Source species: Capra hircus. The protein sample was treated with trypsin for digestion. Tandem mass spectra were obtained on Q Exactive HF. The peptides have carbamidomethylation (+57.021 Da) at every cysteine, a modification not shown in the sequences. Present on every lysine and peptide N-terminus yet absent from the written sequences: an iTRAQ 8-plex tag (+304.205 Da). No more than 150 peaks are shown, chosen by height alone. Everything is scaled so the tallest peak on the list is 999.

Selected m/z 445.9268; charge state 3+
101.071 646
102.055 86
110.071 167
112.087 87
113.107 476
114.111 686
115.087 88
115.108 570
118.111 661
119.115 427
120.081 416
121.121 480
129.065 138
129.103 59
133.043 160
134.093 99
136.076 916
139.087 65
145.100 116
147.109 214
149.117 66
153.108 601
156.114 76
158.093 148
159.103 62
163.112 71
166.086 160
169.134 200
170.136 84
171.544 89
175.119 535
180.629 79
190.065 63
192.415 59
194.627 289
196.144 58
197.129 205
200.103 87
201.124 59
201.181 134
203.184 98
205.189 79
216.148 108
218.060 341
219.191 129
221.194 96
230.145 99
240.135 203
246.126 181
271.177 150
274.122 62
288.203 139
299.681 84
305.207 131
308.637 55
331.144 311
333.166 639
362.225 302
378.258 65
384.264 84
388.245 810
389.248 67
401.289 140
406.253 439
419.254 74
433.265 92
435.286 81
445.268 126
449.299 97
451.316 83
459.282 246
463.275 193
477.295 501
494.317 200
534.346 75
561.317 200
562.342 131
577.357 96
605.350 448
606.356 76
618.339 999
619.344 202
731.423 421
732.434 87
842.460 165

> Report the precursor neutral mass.
1334.759 Da, found by subtracting 1.00728 from the m/z and multiplying the difference by 3.

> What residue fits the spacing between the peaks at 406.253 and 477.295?
The residue mass of alanine (A) is 71.037, which matches the gap of 71.042.

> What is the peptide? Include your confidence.
TAQIGCLLR
Probability: 99%

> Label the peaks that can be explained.
101.07 Imm-Q
112.09 Imm-R-NH3
113.11 reporter ion
114.11 reporter ion
115.11 reporter ion
118.11 reporter ion
119.12 reporter ion
121.12 reporter ion
133.04 Imm-C(cam)
158.09 y1-NH3
175.12 y1
271.18 y2-NH3
288.20 y2
331.14 int IGC
378.26 a1
384.26 y3-NH3
401.29 y3
406.25 b1
449.30 a2
459.28 b2-H2O
477.30 b2
561.32 y4
577.36 a3
605.35 b3
606.36 b3 isotope
618.34 y5
619.34 y5 isotope
731.42 y6
842.46 y7-NH3

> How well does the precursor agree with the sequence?
Calculated m/z 445.9288 implies an error of -4.6 ppm.

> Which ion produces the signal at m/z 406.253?
You are looking at b1 at m/z 406.253, which corresponds to the first residue (T), charge 1+.

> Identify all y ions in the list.
y1, y2, y3, y4, y5 and y6.

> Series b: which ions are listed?
b1, b2 and b3.